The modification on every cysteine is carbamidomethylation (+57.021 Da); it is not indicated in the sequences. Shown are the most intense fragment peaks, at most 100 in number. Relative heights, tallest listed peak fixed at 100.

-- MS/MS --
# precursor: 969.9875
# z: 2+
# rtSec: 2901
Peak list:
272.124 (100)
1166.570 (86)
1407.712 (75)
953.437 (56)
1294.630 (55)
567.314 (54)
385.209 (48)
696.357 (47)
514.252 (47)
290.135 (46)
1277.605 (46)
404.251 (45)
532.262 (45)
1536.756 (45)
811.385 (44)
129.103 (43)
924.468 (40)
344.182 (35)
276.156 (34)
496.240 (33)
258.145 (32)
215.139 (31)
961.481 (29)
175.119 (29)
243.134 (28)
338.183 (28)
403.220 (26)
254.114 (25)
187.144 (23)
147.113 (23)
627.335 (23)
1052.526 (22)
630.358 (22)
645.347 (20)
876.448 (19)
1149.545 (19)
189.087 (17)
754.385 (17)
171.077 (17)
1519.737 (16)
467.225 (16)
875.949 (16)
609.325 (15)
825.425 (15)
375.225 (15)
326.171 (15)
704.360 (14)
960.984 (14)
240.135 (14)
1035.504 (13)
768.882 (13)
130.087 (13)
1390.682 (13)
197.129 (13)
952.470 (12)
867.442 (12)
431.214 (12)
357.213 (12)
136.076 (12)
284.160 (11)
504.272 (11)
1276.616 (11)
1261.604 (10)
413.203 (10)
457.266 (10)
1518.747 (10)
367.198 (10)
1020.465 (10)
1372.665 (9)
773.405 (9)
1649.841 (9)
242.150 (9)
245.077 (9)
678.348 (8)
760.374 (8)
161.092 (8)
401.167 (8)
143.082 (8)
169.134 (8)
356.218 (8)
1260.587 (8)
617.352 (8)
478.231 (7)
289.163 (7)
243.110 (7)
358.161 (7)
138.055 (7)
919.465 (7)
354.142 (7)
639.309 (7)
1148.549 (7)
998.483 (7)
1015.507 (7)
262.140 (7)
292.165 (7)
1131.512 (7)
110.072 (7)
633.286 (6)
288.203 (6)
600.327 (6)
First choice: TSTLELQNQLDEYKEK (secure)
Formula: C83H135N21O32
Calculated mass: 1937.9582 Da
Backbone bonds with an ion: 15 of 15
Protein match: Cingulin-like protein 1 (CGNL1, Q0VF96)
Species: Homo sapiens
Residues whose order the peaks leave open: none
Annotated peaks: 129.103 -> y1-18; 130.087 -> y1-17; 136.076 -> imm. Y; 147.113 -> y1; 161.092 -> a2; 171.077 -> b2-18; 187.144 -> TL-28 internal; 189.087 -> b2; 197.129 -> TL-18 internal; 215.139 -> TL internal; 242.150 -> LQ internal; 243.110 -> QN internal; 243.134 -> LE internal; 245.077 -> DE internal; 258.145 -> y2-18; 262.140 -> a3; 272.124 -> b3-18; 276.156 -> y2; 290.135 -> b3; 292.165 -> YK internal; 326.171 -> TLE-18 internal; 344.182 -> TLE internal; 356.218 -> LEL internal; 358.161 -> LDE internal; 375.225 -> a4; 385.209 -> b4-18; 403.220 -> b4; 404.251 -> y3; 431.214 -> STLE internal; 457.266 -> TLEL internal; 514.252 -> b5-18; 532.262 -> b5; 567.314 -> y4; 617.352 -> a6; 627.335 -> b6-18; 639.309 -> y10-17(2+); 645.347 -> b6; 678.348 -> y5-18; 696.357 -> y5; 704.360 -> y11(2+); 760.374 -> y12-17(2+); 768.882 -> y12(2+); 773.405 -> b7; 811.385 -> y6; 825.425 -> y13(2+); 867.442 -> y14-17(2+); 875.949 -> y14(2+); 876.448 -> y14(2+) M+1; 919.465 -> y15(2+); 924.468 -> y7; 960.984 -> p-18(2+); 961.481 -> p-17(2+); 998.483 -> b9-17; 1015.507 -> b9; 1035.504 -> y8-17; 1052.526 -> y8; 1149.545 -> y9-17; 1166.570 -> y9; 1276.616 -> y10-18; 1277.605 -> y10-17; 1294.630 -> y10; 1372.665 -> b12; 1390.682 -> y11-17; 1407.712 -> y11; 1518.747 -> y12-18; 1519.737 -> y12-17; 1536.756 -> y12; 1649.841 -> y13

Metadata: The analysed material came from Homo sapiens. Sample conditions: material: kidney tissue; method: LC-MS/MS, Q Exactive HF. Protease used: trypsin. Tandem mass spectra were obtained by HCD.